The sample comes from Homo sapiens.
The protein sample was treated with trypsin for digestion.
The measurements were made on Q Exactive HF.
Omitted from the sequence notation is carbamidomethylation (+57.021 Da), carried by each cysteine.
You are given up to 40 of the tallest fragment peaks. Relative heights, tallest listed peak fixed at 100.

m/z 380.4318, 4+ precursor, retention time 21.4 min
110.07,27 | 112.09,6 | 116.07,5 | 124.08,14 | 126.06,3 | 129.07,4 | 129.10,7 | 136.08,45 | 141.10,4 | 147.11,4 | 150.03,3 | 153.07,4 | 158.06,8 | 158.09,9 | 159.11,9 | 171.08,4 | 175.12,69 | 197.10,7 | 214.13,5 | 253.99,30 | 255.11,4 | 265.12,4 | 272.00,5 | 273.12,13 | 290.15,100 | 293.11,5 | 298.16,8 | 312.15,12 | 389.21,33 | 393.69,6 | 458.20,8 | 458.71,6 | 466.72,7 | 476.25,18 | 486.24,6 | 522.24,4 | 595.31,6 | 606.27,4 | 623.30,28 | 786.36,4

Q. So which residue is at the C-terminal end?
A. R, arginine.

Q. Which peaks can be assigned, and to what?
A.
y1 175.12
y2 290.15
y3 389.21
y4 476.25
b2 214.13
b5 486.24
b6 623.30
b6(2+) 312.15
b7 786.36
b7(2+) 393.69
b9(2+) 522.24
y1-NH3 158.09
y2-NH3 273.12
b2-NH3 197.10
b6-NH3 606.27
a6 595.31
internal-YE-CO 265.12
internal-YE 293.11
immonium H 110.07
immonium R-NH3 112.09
immonium Y 136.08

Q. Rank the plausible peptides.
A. GRQGSHYEQSVDR
Est. probability: 99%

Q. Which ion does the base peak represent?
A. m/z 290.15 is y2: the last 2 residues (DR), charge 1+.

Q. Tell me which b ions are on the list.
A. b2, b5, b6, b7 and b9.